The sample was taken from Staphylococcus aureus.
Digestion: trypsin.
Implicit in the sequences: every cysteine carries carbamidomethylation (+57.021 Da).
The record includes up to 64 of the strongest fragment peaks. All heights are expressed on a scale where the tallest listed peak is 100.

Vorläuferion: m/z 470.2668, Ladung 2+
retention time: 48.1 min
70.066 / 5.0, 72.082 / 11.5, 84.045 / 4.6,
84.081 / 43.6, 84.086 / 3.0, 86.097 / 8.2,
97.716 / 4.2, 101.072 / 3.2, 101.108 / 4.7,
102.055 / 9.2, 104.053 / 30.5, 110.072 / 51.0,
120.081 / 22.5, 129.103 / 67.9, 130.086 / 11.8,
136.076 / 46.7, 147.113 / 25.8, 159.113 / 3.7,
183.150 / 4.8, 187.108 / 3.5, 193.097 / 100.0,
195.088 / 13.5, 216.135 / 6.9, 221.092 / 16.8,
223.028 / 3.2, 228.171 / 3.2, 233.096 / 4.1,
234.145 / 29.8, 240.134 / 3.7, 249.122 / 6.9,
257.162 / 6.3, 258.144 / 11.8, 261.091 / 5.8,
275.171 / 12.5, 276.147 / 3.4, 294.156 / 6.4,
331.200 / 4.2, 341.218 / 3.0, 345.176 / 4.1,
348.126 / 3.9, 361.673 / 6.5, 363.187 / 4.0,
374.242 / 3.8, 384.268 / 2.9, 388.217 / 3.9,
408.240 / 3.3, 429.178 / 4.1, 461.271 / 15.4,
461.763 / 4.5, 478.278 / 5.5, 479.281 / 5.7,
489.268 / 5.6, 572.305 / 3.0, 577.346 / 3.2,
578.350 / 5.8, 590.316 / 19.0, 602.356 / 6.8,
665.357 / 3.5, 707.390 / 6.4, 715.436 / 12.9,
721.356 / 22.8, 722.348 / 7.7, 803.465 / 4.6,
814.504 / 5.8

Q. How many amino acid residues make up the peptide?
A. Peptide length = 9 residues.

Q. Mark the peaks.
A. 147.11 [y1], 234.15 [y2], 363.19 [y3], 195.09 [b2], 294.16 [b3], 478.28 [b5], 577.35 [b6], 129.10 [y1-H2O], 130.09 [y1-NH3], 216.14 [y2-H2O], 345.18 [y3-H2O], 258.14 [y5-H2O²⁺], 276.15 [b3-H2O], 341.22 [int(GVLA)], 72.08 [Imm-V], 84.05 [Imm-E-H2O], 84.08 [Imm-K-NH3], 86.10 [Imm-L/I], 101.11 [Imm-K], 102.06 [Imm-E], 110.07 [Imm-H]

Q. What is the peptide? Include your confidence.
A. HGVLAVESK
Confidence in the match: 0.99
Other possibilities: none close

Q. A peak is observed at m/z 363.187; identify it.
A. m/z: 363.187 | Ion: y3 | Description: the last 3 residues (ESK), charge 1+